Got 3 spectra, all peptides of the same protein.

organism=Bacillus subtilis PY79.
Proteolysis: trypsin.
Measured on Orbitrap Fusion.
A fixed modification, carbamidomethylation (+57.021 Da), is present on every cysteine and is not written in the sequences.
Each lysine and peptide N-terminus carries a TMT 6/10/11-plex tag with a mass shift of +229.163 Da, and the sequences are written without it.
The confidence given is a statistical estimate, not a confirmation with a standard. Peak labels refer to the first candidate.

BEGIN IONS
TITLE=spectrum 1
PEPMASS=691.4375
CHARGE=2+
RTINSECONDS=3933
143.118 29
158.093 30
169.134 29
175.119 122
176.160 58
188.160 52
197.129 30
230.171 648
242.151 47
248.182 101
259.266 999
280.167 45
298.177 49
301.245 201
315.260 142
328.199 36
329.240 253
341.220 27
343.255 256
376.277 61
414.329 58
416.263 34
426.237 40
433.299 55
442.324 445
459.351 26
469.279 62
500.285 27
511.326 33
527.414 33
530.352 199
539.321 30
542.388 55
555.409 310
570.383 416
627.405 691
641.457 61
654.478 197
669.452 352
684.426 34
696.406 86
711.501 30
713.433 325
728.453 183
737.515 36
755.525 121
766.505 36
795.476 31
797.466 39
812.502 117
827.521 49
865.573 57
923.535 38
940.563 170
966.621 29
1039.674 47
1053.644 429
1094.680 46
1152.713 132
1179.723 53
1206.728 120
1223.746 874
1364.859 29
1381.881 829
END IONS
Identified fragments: 175.119 is y1, 416.263 is y4, 713.433 is y7, 812.502 is y8, 940.563 is y9, 1053.644 is y10, 329.240 is b1, 442.324 is b2, 570.383 is b3, 669.452 is b4, 766.505 is b5, 865.573 is b6, 966.621 is b7, 1094.680 is b9, 158.093 is y1-17, 328.199 is y3-17, 500.285 is y5-17, 696.406 is y7-17, 795.476 is y8-17, 923.535 is y9-17, 301.245 is a1, 414.329 is a2, 542.388 is a3, 641.457 is a4, 1381.881 is prec, 242.151 is internal AGI, 280.167 is internal PVT-18, 298.177 is internal PVT, 341.220 is internal LQV, 426.237 is internal PVTAG, 539.321 is internal PVTAGI, 230.171 is cleaved tag
Putative peptide: VLQVPVTAGIR [high]

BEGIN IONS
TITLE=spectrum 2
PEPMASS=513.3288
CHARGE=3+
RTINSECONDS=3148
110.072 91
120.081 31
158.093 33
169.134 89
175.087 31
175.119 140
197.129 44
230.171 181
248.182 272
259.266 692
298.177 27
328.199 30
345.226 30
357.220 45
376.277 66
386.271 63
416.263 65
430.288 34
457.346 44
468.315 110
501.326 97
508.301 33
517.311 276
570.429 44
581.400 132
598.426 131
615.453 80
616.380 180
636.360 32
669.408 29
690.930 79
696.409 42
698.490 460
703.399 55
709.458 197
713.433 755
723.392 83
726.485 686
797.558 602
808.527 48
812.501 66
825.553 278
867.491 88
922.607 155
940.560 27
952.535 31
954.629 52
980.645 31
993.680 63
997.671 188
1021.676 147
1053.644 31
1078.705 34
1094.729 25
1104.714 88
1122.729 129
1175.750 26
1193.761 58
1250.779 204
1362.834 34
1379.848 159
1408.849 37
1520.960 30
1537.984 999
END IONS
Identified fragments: 175.119 is y1, 345.226 is y3, 416.263 is y4, 517.311 is y5, 616.380 is y6, 713.433 is y7, 357.220 is y7^2+, 812.501 is y8, 940.560 is y9, 1053.644 is y10, 386.271 is b1, 598.426 is b3, 726.485 is b4, 825.553 is b5, 922.607 is b6, 1021.676 is b7, 1122.729 is b8, 1193.761 is b9, 1250.779 is b10, 158.093 is y1-17, 328.199 is y3-17, 696.409 is y7-17, 468.315 is b2-17, 581.400 is b3-17, 709.458 is b4-17, 808.527 is b5-17, 1104.714 is b8-18, 1175.750 is b9-18, 457.346 is a2, 570.429 is a3, 698.490 is a4, 797.558 is a5, 993.680 is a7, 1094.729 is a8, 1537.984 is prec, 169.134 is internal VP-28, 197.129 is internal VP, 298.177 is internal PVT, 230.171 is cleaved tag
Putative peptide: RVLQVPVTAGIR [high]

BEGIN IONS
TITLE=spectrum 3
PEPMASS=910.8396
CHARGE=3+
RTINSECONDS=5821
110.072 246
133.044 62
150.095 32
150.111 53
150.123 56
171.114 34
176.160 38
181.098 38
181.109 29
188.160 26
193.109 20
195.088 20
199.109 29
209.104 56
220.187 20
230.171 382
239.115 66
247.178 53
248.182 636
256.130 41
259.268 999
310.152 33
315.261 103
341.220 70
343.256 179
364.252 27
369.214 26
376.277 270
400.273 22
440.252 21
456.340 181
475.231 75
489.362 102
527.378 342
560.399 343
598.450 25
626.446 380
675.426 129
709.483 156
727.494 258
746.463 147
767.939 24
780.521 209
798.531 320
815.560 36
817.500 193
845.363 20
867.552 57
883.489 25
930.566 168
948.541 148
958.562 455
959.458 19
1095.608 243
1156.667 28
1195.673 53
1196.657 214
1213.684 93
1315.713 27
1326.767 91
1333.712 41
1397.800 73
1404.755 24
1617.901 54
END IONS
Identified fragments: 376.277 is y1, 489.362 is y2, 560.399 is y3, 675.426 is y4, 746.463 is y5, 817.500 is y6, 948.541 is y7, 1095.608 is y8, 1196.657 is y9, 1333.712 is y10, 1404.755 is y11, 343.256 is b1, 456.340 is b2, 527.378 is b3, 626.446 is b4, 727.494 is b5, 798.531 is b6, 958.562 is b7, 1156.667 is b9, 1213.684 is b10, 1326.767 is b11, 1397.800 is b12, 767.939 is b13^2+, 1315.713 is y10-18, 709.483 is b5-18, 780.521 is b6-18, 1195.673 is b10-18, 1617.901 is b14-18, 315.261 is a1, 598.450 is a4, 930.566 is a7, 171.114 is internal AV, 181.098 is internal PT-18, 181.109 is internal AH-28, 199.109 is internal PT, 209.104 is internal AH, 239.115 is internal HT, 256.130 is internal PTG, 310.152 is internal AHT, 369.214 is internal PTGI, 440.252 is internal PTGIA, 110.072 is imm H, 133.044 is imm C(cam), 230.171 is cleaved tag
Putative peptide: ILAVTACPTGIAHTFMAADALK [high]

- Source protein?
  PTS system fructose-specific EIIABC component (fruA, P71012).

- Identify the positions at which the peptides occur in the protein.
  ILAVTACPTGIAHTFMAADALK (172-193), RVLQVPVTAGIR (245-256), VLQVPVTAGIR (246-256).

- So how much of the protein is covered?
  The covered part amounts to 34 of 635 residues (5%).